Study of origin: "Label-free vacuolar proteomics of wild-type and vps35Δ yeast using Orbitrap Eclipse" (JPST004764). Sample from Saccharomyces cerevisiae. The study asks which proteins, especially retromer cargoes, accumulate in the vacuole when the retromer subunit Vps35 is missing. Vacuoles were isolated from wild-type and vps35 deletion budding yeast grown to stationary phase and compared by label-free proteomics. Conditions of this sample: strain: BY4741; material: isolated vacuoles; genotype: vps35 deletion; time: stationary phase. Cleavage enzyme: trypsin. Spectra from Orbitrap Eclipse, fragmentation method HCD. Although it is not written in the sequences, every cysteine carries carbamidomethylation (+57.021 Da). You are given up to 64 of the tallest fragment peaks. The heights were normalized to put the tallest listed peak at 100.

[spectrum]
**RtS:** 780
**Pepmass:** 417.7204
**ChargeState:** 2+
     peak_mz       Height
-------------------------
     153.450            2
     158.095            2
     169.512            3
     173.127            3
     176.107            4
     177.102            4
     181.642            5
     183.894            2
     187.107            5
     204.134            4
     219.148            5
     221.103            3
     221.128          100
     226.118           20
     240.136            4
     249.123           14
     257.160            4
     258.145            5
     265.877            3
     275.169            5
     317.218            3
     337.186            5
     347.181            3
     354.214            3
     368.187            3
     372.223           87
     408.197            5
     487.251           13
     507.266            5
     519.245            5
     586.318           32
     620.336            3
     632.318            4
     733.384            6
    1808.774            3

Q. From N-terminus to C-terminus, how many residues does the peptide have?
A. Peptide length = 7 residues.

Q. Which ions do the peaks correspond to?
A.
221.128 → a2
226.118 → PQ internal
249.123 → b2
257.160 → y2-H2O
258.145 → y2-NH3
275.169 → y2
354.214 → y3-H2O
372.223 → y3
487.251 → y4
586.318 → y5
733.384 → y6

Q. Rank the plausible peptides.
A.
1. TFVDPQK [99%]

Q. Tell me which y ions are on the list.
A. y2, y3, y4, y5 and y6.